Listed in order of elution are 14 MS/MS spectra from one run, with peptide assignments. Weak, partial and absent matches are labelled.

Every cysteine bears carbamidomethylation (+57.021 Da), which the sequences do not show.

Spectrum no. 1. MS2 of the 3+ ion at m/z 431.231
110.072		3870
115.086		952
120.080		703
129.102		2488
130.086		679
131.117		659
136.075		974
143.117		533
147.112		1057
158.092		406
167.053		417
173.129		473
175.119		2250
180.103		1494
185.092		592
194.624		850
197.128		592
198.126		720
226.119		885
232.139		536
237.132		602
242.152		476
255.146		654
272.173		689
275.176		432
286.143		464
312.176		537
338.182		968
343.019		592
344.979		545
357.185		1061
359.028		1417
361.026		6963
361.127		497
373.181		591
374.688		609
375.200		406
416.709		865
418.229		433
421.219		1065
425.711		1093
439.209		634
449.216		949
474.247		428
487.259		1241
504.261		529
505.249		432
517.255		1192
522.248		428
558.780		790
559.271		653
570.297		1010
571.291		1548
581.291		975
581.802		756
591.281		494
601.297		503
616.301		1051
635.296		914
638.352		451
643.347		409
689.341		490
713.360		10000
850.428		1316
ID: LQTVHPETNPR, strong
Formula: C55H90N18O18 | Neutral mass: 1290.671 Da | Stretches of unproven order: L1-Q2, T3-V4, T8-N9
Ions assigned: 110.07 is imm. H; 158.09 is y1-NH3; 175.12 is y1; 242.15 is b2; 255.15 is y2-NH3; 272.17 is y2; 338.18 is internal TVH; 357.19 is y6^2; 416.71 is y7-H2O^2; 425.71 is y7^2; 487.26 is y4; 517.26 is y9-NH3^2; 581.29 is y10-NH3^2; 616.30 is y5; 713.36 is y6; 850.43 is y7

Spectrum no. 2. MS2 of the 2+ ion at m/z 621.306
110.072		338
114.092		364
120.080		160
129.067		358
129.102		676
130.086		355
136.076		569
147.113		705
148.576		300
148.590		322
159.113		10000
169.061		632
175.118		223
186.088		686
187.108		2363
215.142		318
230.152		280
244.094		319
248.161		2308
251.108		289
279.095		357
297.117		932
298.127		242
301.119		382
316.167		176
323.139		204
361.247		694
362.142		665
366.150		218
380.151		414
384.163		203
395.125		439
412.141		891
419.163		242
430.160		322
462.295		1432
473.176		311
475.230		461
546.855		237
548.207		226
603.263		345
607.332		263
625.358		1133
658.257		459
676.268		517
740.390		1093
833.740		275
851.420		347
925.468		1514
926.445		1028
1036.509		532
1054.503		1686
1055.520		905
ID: unidentified
Neutral mass: 1240.597 Da

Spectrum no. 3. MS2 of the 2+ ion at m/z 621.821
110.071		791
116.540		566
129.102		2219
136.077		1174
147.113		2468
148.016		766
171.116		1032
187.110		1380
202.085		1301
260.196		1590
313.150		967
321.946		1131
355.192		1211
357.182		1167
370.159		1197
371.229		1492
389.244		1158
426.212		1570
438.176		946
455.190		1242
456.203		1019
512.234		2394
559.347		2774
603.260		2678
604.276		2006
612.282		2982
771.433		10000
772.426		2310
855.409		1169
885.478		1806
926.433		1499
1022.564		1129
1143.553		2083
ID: VGSNNPDGIEIK, very strong
Formula: C52H87N15O20 | Neutral mass: 1241.627 Da | Stretches of unproven order: G2-N4, P6-D7, G8-I9
Ions assigned: 129.10 is a2; 147.11 is y1; 202.09 is internal SN; 260.20 is y2; 371.23 is y3-H2O; 389.24 is y3; 455.19 is b5-NH3; 512.23 is internal PDGIE; 559.35 is y5; 771.43 is y7; 885.48 is y8; 1143.55 is y11

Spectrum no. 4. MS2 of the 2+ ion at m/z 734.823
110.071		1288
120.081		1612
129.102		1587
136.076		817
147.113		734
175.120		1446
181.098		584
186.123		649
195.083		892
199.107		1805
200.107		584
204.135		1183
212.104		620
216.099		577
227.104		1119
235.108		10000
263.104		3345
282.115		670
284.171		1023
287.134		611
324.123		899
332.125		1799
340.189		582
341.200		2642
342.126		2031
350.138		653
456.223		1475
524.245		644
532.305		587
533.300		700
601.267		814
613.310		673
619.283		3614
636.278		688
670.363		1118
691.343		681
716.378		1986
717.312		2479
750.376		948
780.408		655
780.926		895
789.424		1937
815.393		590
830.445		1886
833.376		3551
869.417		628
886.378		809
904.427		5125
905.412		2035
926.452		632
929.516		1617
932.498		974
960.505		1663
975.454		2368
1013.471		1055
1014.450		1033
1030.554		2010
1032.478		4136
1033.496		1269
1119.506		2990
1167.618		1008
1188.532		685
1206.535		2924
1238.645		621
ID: no reliable match
Neutral mass: 1467.631 Da

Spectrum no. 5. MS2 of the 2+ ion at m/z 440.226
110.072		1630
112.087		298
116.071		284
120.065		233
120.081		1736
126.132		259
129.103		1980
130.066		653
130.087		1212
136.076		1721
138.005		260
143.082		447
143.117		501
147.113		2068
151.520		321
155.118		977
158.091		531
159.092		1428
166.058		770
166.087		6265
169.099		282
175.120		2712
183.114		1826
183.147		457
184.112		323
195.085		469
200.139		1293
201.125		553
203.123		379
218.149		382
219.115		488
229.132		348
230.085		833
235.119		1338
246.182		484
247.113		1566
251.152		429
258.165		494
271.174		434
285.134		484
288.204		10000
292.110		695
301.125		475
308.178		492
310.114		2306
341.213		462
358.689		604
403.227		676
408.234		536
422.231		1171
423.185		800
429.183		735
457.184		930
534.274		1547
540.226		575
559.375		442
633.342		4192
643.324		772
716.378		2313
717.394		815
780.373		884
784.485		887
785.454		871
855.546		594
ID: VM[+15.9949]VMDIR, very strong
Formula: C36H66N10O11S2 | Neutral mass: 878.437 Da | Stretches of unproven order: none
Ions assigned: 112.09 is imm. R-NH3; 158.09 is y1-NH3; 175.12 is y1; 183.11 is b2-CH4SO; 219.12 is a2; 247.11 is b2; 271.17 is y2-NH3; 288.20 is y2; 403.23 is y3; 534.27 is y4; 633.34 is y5; 716.38 is y6-CH4SO; 780.37 is y6

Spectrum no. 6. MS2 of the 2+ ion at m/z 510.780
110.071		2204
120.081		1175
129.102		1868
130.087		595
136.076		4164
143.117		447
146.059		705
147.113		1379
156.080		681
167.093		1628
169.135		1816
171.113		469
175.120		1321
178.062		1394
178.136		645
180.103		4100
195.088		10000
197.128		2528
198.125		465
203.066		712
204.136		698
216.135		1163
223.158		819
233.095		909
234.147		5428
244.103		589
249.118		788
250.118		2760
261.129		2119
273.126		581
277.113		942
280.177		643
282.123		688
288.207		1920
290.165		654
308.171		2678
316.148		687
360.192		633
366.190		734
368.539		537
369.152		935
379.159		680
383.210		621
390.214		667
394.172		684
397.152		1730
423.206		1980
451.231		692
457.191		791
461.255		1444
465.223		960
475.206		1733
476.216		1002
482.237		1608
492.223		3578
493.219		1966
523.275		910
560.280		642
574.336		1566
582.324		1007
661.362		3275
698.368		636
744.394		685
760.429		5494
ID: LM[+15.9949]VSLASAGR, strong
Formula: C42H77N13O14S | Neutral mass: 1019.545 Da | Stretches of unproven order: L1-M2, S7-G9
Ions assigned: 175.12 is y1; 197.13 is b2-CH4SO; 261.13 is b2; 360.19 is b3; 390.21 is y4; 461.26 is y5; 574.34 is y6; 661.36 is y7; 760.43 is y8

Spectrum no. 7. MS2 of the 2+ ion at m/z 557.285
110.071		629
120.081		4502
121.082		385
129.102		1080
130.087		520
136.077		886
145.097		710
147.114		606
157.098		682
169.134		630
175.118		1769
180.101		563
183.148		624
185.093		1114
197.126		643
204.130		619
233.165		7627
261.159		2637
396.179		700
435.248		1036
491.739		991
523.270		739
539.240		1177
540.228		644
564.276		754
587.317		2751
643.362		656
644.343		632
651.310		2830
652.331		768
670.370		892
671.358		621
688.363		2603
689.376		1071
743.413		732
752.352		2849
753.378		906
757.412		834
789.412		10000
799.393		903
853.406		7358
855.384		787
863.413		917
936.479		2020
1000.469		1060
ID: LFTTSEIM[+15.9949]R, strong
Formula: C48H80N12O16S | Neutral mass: 1112.555 Da | Stretches of unproven order: E6-M8
Ions assigned: 120.08 is imm. F; 175.12 is y1; 233.17 is a2; 261.16 is b2; 491.74 is y8-H2O^2; 564.28 is y4; 587.32 is y5-CH4SO; 651.31 is y5; 688.36 is y6-CH4SO; 752.35 is y6; 789.41 is y7-CH4SO; 853.41 is y7; 936.48 is y8-CH4SO; 1000.47 is y8

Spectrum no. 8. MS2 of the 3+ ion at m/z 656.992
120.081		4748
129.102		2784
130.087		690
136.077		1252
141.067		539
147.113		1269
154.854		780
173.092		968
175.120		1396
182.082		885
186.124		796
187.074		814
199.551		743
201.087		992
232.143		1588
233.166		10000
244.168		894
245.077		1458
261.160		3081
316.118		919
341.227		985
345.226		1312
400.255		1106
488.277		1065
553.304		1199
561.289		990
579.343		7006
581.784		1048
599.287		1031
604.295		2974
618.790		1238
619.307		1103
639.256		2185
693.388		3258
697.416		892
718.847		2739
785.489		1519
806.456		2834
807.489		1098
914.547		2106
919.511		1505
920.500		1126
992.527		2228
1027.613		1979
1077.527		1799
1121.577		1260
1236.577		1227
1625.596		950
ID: no peptide assigned
Neutral mass: 1967.954 Da

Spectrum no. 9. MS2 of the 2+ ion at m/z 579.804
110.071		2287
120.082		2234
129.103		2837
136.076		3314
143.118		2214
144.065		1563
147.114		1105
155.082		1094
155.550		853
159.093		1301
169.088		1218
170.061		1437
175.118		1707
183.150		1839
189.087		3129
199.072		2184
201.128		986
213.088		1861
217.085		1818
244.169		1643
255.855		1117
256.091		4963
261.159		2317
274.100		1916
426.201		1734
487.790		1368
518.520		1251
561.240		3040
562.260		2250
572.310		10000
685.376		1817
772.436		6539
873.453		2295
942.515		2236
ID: DTGISLPDVNK, strong
Formula: C49H83N13O19 | Neutral mass: 1157.593 Da | Stretches of unproven order: D1-T2, P7-V9
Ions assigned: 129.10 is y1-H2O; 147.11 is y1; 189.09 is a2; 199.07 is b2-H2O; 217.09 is b2; 256.09 is b3-H2O; 261.16 is y2; 274.10 is b3; 426.20 is internal PDVN; 572.31 is y5; 685.38 is y6; 772.44 is y7; 942.52 is y9

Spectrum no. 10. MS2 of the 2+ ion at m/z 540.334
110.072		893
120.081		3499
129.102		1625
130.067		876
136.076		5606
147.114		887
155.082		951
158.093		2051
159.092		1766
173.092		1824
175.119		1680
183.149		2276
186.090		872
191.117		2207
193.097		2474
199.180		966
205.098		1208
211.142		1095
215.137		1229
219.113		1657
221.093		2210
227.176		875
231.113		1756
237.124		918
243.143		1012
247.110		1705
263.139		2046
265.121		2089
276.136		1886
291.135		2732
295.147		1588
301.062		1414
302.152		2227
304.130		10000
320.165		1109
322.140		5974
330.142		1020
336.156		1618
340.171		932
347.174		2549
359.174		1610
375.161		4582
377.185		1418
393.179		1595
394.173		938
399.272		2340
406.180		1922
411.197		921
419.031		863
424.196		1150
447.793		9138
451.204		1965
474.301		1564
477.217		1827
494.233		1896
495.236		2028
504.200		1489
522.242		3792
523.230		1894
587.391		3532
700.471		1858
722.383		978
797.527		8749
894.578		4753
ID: NAPPILVSLR, strong
Formula: C49H86N14O13 | Neutral mass: 1078.653 Da | Stretches of unproven order: N1-A2, V7-L9
Ions assigned: 158.09 is a2; 175.12 is y1; 186.09 is b2; 399.27 is y7^2; 447.79 is y8^2; 474.30 is y4; 587.39 is y5; 700.47 is y6; 797.53 is y7; 894.58 is y8

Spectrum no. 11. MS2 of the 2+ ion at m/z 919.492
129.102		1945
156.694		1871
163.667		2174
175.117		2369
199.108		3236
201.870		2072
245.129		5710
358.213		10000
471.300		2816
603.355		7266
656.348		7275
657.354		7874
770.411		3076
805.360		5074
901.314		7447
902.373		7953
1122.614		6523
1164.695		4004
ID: none found
Neutral mass: 1836.969 Da

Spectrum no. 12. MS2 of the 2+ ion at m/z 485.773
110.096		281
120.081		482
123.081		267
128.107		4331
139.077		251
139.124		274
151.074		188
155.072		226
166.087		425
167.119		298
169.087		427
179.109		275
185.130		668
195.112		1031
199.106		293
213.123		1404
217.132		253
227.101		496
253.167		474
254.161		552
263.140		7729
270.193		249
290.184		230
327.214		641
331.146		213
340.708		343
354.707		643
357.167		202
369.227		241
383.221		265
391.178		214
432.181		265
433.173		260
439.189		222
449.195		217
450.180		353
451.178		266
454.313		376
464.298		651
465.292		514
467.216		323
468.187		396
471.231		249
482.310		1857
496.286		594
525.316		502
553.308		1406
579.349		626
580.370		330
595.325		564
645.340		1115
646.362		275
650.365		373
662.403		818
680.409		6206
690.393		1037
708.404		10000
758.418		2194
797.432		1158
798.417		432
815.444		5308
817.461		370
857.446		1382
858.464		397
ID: no confident match
Neutral mass: 969.531 Da

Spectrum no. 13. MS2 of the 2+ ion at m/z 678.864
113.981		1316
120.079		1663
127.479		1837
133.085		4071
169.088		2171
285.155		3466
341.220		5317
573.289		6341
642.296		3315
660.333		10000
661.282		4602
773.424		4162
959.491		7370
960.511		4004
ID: GGLGLWLSPEEAK, strong
Formula: C62H97N15O19 | Neutral mass: 1355.713 Da | Stretches of unproven order: G1-G4, W6-L7, P9-K13
Ions assigned: 285.16 is b4; 341.22 is internal GLGL; 573.29 is y5; 660.33 is y6; 959.49 is y8

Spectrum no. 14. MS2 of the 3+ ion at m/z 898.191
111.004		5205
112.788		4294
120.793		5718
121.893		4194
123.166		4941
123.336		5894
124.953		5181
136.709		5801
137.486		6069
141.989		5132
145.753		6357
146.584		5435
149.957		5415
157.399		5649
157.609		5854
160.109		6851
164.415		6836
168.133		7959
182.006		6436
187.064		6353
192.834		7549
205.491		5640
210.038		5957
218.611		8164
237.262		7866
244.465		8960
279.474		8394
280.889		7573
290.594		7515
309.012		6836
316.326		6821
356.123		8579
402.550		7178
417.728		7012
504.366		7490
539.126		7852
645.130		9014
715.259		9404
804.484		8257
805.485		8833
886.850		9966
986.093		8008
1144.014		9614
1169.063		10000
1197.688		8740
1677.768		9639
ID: not identified
Neutral mass: 2691.551 Da

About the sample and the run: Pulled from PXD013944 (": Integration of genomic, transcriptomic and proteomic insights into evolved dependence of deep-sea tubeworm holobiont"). Trophosome proteins extracted, separated by SDS-PAGE, in-gel trypsin digested; LC-MS/MS on LTQ Orbitrap; Mascot search against host and symbiont databases, emPAI quantitation. Sample details: organism: Paraescarpia echinospica with endosymbiont; material: trophosome; setting: deep-sea cold seep. Proteins were proteolysed with trypsin. The data come from LTQ Orbitrap.